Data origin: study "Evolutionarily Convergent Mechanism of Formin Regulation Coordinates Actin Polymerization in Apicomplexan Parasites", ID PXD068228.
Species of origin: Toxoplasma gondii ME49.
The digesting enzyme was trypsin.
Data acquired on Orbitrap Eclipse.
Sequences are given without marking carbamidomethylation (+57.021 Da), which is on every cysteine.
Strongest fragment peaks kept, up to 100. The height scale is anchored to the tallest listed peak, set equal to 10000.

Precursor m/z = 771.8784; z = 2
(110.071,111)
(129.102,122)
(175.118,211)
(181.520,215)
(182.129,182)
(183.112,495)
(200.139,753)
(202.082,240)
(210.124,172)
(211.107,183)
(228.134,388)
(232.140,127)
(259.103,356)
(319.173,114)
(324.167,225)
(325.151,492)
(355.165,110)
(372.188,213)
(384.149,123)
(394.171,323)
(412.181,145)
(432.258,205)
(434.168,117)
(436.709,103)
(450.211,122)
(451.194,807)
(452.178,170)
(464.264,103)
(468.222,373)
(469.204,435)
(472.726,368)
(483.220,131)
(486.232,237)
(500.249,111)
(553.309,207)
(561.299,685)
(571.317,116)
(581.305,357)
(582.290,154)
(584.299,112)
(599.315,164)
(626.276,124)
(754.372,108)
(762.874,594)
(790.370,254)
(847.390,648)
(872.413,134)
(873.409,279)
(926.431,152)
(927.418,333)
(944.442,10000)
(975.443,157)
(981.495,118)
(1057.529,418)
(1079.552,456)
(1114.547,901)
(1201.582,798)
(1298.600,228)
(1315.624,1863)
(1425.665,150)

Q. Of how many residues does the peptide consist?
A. Residue count: 16.

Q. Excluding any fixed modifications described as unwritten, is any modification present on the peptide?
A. None to report.

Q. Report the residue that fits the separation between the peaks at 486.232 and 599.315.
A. The match is leucine or isoleucine (L/I): gap 113.083, residue mass 113.084.

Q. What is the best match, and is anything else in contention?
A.
1) QVNSGLPGGGDEISGR 99%

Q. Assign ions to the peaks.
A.
- 175.118: y1
- 200.139: a2
- 202.082: int. NS
- 210.124: b2-H2O
- 211.107: b2-NH3
- 228.134: b2
- 232.140: y2
- 259.103: int. NSG
- 319.173: y3
- 324.167: b3-H2O
- 325.151: b3-NH3
- 372.188: int. NSGL
- 384.149: int. PGGGD
- 412.181: b4-NH3
- 432.258: y4
- 468.222: b5-H2O
- 469.204: b5-NH3
- 472.726: y10++
- 486.232: b5
- 561.299: y5
- 571.317: a6
- 581.305: b6-H2O
- 582.290: b6-NH3
- 599.315: b6
- 762.874: parent-H2O++
- 790.370: y8
- 847.390: y9
- 926.431: y10-H2O
- 927.418: y10-NH3
- 944.442: y10
- 1057.529: y11
- 1114.547: y12
- 1201.582: y13
- 1298.600: y14-NH3
- 1315.624: y14

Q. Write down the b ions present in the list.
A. b2, b5 and b6.

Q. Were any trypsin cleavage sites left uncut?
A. No, none.

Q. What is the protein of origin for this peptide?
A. AP2 domain transcription factor AP2XI-4 (AP2XI4, A0A125YUE1), residues 126 to 141.